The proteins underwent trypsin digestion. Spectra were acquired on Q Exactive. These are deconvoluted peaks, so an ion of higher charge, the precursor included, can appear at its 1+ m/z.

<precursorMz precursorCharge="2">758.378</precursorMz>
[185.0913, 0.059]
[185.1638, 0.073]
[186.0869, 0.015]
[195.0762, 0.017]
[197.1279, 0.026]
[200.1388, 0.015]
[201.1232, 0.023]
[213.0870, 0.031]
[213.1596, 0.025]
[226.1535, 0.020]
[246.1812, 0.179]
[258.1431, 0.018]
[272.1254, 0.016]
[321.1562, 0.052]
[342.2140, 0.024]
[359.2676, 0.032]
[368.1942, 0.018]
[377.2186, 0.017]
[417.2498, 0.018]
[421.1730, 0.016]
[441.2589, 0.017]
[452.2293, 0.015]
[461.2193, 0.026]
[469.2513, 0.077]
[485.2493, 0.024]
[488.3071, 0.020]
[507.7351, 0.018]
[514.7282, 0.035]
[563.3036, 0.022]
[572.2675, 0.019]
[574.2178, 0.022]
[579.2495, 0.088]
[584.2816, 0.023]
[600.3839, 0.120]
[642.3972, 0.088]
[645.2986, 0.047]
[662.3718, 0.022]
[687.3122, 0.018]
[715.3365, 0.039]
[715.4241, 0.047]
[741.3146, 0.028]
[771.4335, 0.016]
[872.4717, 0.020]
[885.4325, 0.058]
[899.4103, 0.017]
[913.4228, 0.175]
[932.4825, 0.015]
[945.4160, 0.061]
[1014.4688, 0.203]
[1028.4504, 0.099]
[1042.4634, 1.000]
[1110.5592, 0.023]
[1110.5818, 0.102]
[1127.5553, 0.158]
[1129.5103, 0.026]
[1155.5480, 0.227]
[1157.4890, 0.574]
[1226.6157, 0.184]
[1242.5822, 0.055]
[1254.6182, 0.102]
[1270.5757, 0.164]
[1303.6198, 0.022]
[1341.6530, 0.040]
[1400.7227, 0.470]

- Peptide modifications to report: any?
  Negative.

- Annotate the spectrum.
  1157.4890 (b10) | 1400.7227 (y12) | 246.1812 (y2) | 1270.5757 (b11) | 1028.4504 (b9) | 579.2495 (b10²⁺) | 469.2513 (internal PSQR) | 185.0913 (a2) | 1242.5822 (a11) | 514.7282 (b9²⁺) | 359.2676 (y3) | 213.0870 (b2) | 584.2816 (b5) | 574.2178 (internal PSMEE) | 488.3071 (y4) | 195.0762 (b2-H2O) | 899.4103 (b8) | 272.1254 (a3) | 932.4825 (y8)

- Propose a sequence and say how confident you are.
  1. DPSQRPSMEEIVK [99%]